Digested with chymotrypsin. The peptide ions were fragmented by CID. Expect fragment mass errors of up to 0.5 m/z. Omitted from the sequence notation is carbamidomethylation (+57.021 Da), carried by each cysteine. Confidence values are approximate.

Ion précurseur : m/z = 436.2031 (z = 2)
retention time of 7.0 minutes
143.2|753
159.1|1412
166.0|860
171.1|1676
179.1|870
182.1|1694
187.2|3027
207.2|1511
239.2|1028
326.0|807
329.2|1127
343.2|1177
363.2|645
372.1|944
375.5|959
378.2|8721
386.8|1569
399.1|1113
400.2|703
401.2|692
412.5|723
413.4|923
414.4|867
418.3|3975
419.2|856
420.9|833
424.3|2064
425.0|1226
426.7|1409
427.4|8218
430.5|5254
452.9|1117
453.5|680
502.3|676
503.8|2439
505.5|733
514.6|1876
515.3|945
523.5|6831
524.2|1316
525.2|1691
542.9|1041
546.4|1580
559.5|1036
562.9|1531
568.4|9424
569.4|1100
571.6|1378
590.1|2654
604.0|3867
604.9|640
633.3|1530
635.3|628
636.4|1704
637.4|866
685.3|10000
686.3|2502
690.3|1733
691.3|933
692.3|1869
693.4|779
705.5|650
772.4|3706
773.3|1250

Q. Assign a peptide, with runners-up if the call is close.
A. VSCKASGY 99%

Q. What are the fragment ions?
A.
ion	m/z
a(2)	159.1
y(1)	182.1
b(2)	187.2
y(2)	239.2
b(3)-H2O	329.2
y(6)^2	343.2
y(7)^2	386.8
p-H2O^2	427.4
y(5)	525.2
b(5)	546.4
b(6)	633.3
y(6)	685.3
y(6) M+1	686.3
b(7)	690.3
b(7) M+1	691.3
y(7)	772.4
y(7) M+1	773.3